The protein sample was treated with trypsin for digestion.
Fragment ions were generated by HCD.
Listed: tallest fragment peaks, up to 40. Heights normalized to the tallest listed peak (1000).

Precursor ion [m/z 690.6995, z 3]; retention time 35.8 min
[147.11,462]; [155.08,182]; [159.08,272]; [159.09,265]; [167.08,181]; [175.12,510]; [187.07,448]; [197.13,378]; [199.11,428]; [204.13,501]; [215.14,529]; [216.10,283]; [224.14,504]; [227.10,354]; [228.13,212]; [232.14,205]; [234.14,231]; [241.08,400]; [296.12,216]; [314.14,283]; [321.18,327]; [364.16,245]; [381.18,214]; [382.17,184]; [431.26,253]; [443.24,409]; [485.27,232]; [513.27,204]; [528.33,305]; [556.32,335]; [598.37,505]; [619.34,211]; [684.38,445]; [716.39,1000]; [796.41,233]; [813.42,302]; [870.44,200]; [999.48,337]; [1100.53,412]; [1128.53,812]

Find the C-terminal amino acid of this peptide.
Residue: lysine (K).

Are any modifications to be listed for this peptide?
No modifications to list.

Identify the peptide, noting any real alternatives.
RASQLQEGEEILPSTGGIGK, probability 99%

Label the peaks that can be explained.
147.11 (y1); 204.13 (y2); 431.26 (y5); 619.34 (y7); 716.39 (y8); 443.24 (b4); 556.32 (b5); 684.38 (b6); 813.42 (b7); 870.44 (b8); 999.48 (b9); 1128.53 (b10); 528.33 (a5); 1100.53 (a10); 216.10 (internal TGG); 228.13 (internal GGI); 513.27 (internal PSTGGI)

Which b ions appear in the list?
b4, b5, b6, b7, b8, b9 and b10.

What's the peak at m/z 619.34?
m/z 619.34 is identified as y7, representing the last 7 residues (STGGIGK), charge 1+.

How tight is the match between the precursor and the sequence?
By calculation the m/z is 690.6990, which means an error of +0.7 ppm.